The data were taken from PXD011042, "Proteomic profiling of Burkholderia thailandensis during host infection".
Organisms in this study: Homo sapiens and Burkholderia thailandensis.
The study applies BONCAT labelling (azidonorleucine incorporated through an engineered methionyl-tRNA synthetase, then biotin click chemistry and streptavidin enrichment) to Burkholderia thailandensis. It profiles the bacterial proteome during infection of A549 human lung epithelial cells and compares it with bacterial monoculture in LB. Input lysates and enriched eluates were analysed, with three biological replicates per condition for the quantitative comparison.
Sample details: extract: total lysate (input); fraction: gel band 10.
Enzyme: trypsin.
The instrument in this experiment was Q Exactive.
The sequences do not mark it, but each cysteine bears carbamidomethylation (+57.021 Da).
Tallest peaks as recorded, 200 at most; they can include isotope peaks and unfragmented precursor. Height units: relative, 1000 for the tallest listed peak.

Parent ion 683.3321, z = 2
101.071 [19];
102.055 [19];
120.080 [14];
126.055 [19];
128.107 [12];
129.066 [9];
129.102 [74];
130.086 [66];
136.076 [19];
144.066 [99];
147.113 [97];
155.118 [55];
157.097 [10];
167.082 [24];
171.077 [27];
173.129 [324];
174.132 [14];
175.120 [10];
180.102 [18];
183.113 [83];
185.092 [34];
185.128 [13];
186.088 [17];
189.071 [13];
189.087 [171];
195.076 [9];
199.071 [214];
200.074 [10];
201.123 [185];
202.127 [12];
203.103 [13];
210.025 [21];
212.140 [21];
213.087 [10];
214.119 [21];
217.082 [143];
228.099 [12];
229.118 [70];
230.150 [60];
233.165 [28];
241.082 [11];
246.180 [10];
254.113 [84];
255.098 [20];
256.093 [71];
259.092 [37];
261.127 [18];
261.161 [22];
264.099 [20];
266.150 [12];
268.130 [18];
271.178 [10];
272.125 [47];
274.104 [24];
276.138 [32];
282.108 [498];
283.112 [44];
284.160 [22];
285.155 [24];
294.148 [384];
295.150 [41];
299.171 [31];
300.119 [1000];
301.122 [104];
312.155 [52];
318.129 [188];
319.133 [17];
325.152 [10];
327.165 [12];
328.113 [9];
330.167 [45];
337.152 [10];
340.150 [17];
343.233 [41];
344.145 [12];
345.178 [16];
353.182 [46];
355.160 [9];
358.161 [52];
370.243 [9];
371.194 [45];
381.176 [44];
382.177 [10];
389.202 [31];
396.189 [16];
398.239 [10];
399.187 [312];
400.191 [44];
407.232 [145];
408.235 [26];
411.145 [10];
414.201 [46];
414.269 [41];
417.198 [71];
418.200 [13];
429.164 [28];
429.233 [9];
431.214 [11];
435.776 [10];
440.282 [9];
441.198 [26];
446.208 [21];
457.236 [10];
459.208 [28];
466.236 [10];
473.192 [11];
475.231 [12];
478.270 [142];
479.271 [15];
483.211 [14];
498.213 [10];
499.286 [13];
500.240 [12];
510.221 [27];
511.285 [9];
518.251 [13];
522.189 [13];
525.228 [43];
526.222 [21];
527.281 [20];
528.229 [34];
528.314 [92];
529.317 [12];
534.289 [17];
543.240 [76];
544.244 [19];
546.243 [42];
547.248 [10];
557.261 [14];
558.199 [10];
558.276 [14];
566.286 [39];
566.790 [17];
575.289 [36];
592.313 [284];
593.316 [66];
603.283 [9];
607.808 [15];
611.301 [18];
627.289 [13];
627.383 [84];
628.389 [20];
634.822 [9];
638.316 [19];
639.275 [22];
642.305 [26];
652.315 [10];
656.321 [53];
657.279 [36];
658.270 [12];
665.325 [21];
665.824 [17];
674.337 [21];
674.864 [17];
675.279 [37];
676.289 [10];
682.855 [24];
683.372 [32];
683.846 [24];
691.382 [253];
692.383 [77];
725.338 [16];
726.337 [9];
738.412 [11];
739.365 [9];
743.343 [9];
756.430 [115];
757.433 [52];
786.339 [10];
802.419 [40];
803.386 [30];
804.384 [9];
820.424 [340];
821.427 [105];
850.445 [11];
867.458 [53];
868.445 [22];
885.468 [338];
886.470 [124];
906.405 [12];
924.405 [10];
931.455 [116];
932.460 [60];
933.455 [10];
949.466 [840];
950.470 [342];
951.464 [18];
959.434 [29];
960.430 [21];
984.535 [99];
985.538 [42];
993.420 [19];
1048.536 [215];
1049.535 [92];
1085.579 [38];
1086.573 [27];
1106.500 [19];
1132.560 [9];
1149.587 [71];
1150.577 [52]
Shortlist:
1. DTTVEEVNAIM[+15.9949]K: 99%
Bond coverage: 10 of 11
Protein: Glyceraldehyde-3-phosphate dehydrogenase (gap, A0AAW9CYQ8)
Taxon: Burkholderia thailandensis
Order not fixed by the main ion series: D1-T2
Identified fragments: 300.119: b(3)-H2O, 949.466: y(8), 294.148: y(2), 950.470: y(8) M+1, 820.424: y(7), 885.468: y(8)-CH4SO, 173.129: internal TV-CO, 399.187: b(4)-H2O, 592.313: y(5), 691.382: y(6), 1048.536: y(9), 199.071: b(2)-H2O, 318.129: b(3), 201.123: internal TV, 189.087: a(2), 407.232: y(3), 217.082: b(2), 478.270: y(4), 886.470: y(8)-CH4SO M+1, 931.455: y(8)-H2O, 756.430: y(7)-CH4SO, 821.427: y(7) M+1, 301.122: b(3)-H2O M+1, 984.535: y(9)-CH4SO, 147.113: y(1), 528.314: y(5)-CH4SO, 1049.535: y(9) M+1, 627.383: y(6)-CH4SO, 183.113: internal TV-H2O, 692.383: y(6) M+1, 129.102: y(1)-H2O, 1149.587: y(10), 417.198: b(4), 229.118: internal VE, 130.086: y(1)-NH3, 593.316: y(5) M+1, 932.460: y(8)-H2O M+1, 230.150: y(2)-CH4SO, 358.161: internal VEE, 757.433: y(7)-CH4SO M+1, 312.155: internal TVE-H2O, 414.201: internal EVNA, 330.167: internal TVE, 400.191: b(4)-H2O M+1, 546.243: b(5), 985.538: y(9)-CH4SO M+1, 295.150: y(2) M+1, 414.269: y(4)-CH4SO, 343.233: y(3)-CH4SO, 802.419: y(7)-H2O, 566.286: y(10)-H2O++, 1085.579: y(10)-CH4SO, 675.279: b(6), 259.092: internal EE, 657.279: b(6)-H2O, 528.229: b(5)-H2O, 185.092: internal TT-H2O, 276.138: y(2)-H2O, 389.202: a(4), 299.171: internal NAI, 959.434: b(9), 459.208: internal TVEE, 1086.573: y(10)-CH4SO M+1, 408.235: y(3) M+1, 285.155: internal VNA, 446.208: internal NAIM[+15.9949], 214.119: internal VN, 960.430: b(9) M+1, 628.389: y(6)-CH4SO M+1, 102.055: E immonium, 261.127: internal IM[+15.9949], 566.790: y(10)-H2O++ M+1, 319.133: b(3) M+1, 186.088: internal NA, 340.150: internal VEE-H2O, 479.271: y(4) M+1, 174.132: internal TV-CO M+1, 203.103: internal TT, 185.128: internal AI, 418.200: b(4) M+1, 202.127: internal TV M+1, 529.317: y(5)-CH4SO M+1, 431.214: internal TTVE, 241.082: internal EE-H2O, 933.455: y(8)-H2O M+2, 547.248: b(5) M+1, 466.236: y(8)-H2O++, 200.074: b(2)-H2O M+1, 398.239: internal VNAI, 1132.560: y(10)-NH3